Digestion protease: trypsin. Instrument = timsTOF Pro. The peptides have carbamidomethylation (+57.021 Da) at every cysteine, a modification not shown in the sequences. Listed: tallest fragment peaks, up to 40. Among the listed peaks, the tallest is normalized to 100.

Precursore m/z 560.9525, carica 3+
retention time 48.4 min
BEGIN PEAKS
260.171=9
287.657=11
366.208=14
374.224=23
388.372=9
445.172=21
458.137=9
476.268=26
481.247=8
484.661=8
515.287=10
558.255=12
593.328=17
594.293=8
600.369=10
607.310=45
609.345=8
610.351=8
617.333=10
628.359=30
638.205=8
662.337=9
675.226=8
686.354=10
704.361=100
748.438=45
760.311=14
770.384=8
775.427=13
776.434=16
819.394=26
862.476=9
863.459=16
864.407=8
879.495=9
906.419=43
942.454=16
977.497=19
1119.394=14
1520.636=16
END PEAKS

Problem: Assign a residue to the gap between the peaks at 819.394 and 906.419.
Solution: The observed gap, 87.025, agrees with the residue mass of serine (S), 87.032.

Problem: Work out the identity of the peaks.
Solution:
  445.172 internal PMSE
  476.268 y4
  515.287 b4
  558.255 internal PMSEI
  594.293 b10-H2O²⁺
  600.369 a5
  607.310 y5
  610.351 b5-H2O
  628.359 b5
  686.354 y6-H2O
  704.361 y6
  775.427 b6
  819.394 y7
  862.476 b7
  906.419 y8
  977.497 b8

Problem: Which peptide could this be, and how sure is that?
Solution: KKEELFSDPMSEIK
Confidence: near certain

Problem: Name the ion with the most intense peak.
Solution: At m/z 704.361: y6, corresponding to the last 6 residues (PMSEIK), charge 1+.

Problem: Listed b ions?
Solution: b4, b5, b6, b7 and b8.

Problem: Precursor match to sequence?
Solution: The theoretical m/z is 560.9553, which gives an error of -5.0 ppm.